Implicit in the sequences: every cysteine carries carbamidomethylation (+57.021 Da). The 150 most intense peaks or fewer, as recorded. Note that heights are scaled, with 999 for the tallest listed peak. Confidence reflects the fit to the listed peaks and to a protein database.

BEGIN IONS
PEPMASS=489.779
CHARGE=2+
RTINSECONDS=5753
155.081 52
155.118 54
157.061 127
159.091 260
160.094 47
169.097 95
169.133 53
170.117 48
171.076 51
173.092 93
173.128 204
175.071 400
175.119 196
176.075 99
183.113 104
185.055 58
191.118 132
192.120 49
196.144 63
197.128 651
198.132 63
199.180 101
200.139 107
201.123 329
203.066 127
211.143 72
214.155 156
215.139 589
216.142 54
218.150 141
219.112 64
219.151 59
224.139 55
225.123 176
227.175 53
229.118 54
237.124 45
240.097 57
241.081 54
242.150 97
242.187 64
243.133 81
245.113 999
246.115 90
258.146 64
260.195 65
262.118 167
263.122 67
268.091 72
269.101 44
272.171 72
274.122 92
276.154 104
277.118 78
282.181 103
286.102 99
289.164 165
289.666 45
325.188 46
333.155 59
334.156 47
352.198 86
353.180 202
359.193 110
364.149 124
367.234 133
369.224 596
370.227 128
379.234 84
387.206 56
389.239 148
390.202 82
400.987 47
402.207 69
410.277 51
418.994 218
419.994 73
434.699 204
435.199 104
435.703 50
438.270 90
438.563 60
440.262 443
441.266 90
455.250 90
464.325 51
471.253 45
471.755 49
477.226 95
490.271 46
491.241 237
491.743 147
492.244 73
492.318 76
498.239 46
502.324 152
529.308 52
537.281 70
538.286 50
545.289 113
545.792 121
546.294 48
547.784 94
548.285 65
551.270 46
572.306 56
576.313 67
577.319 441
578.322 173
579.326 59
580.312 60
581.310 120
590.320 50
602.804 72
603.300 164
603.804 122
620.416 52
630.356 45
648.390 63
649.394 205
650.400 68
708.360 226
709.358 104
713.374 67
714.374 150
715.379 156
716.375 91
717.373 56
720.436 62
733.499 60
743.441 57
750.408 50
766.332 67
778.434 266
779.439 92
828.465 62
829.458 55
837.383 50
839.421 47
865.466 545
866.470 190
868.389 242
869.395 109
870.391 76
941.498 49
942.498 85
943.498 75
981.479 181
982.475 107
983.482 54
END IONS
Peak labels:
mz,ion
276.15,y2+
389.24,y3+
502.32,y4+
649.39,y5+
778.43,y6+
865.47,y7+
201.12,b2+
590.32,b5+
258.15,y2-H2O+
183.11,b2-H2O+
572.31,b5-H2O+
173.13,a2+
650.40,y5+ M+1
779.44,y6+ M+1
866.47,y7+ M+1
Rank 1: LSEFLLEK (prob. 0.99)
Calculated mass: 977.5433 Da
Explained intensity: 14%
Protein: Probable aspartate/prephenate aminotransferase (aspC, O67781)
Neutral mass: 977.543 Da
Order taken from the database: E7-K8
Likely interfering peptide: EIQILCMHAPPR/3 at m/z 488.92, with y1+ 175.12, b2+ 243.13, y2+ 272.17, y3+ 369.22, y4+ 440.26, y5+ 577.32, y6+ 708.36, y7+ 868.39, y8+ 981.48

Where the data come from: The sample comes from Aquifex aeolicus. Conditions of this sample: strain: VF5; material: cells; medium: SME mineral medium with thiosulfate under H2/CO2; time: late exponential phase; extract: total protein extract (5% SDS), S-Trap digestion. The proteins underwent trypsin digestion. Note that the data were acquired on Q Exactive with HCD fragmentation.